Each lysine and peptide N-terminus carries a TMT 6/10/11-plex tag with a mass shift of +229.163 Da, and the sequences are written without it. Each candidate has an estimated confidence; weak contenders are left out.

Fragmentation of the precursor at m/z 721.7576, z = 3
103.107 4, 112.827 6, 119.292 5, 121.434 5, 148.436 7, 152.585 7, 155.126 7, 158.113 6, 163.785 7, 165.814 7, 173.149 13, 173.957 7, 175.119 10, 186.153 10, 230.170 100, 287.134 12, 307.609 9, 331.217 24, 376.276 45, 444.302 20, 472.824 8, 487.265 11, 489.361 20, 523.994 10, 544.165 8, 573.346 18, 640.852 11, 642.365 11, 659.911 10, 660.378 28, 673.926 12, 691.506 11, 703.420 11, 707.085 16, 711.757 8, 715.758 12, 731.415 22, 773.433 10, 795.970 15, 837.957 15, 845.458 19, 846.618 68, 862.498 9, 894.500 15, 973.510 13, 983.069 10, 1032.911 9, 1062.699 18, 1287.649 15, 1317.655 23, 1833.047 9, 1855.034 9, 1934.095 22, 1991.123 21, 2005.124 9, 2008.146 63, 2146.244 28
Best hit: TIESANQQTDKLK
Match confidence: almost certain, 99%
Next best: none found
Mods: only the fixed ones | Formula: C85[13C]12H166N21[15N]3O30 | Error: -0.3 ppm | Cleavages seen: 11 of 12 | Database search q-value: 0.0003 | Source protein: Signal recognition particle subunit SRP72 (SRP72, P33731) | Organism: Canis lupus
What each peak is:
103.107 4 = n/a, 112.827 6 = n/a, 119.292 5 = n/a, 121.434 5 = n/a, 148.436 7 = n/a, 152.585 7 = n/a, 155.126 7 = n/a, 158.113 6 = n/a, 163.785 7 = n/a, 165.814 7 = n/a, 173.149 13 = n/a, 173.957 7 = n/a, 175.119 10 = n/a, 186.153 10 = n/a, 230.170 100 = intact tag, 287.134 12 = n/a, 307.609 9 = n/a, 331.217 24 = b1, 376.276 45 = y1, 444.302 20 = b2, 472.824 8 = n/a, 487.265 11 = n/a, 489.361 20 = y2, 523.994 10 = n/a, 544.165 8 = n/a, 573.346 18 = b3, 640.852 11 = n/a, 642.365 11 = b4-H2O, 659.911 10 = y7++, 660.378 28 = b4, 673.926 12 = n/a, 691.506 11 = n/a, 703.420 11 = a5, 707.085 16 = n/a, 711.757 8 = n/a, 715.758 12 = precursor-H2O+++, 731.415 22 = b5, 773.433 10 = n/a, 795.970 15 = y10++, 837.957 15 = b11++, 845.458 19 = b6, 846.618 68 = y3, 862.498 9 = n/a, 894.500 15 = b12++, 973.510 13 = b7, 983.069 10 = n/a, 1032.911 9 = n/a, 1062.699 18 = y5, 1287.649 15 = n/a, 1317.655 23 = b10, 1833.047 9 = y12, 1855.034 9 = n/a, 1934.095 22 = n/a, 1991.123 21 = n/a, 2005.124 9 = n/a, 2008.146 63 = n/a, 2146.244 28 = n/a

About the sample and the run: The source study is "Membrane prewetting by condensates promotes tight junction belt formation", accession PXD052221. Species: Canis lupus familiaris. Sample details: strain: MDCK-II. Enzyme used for proteolysis: trypsin. Spectrometer: Orbitrap Fusion Lumos.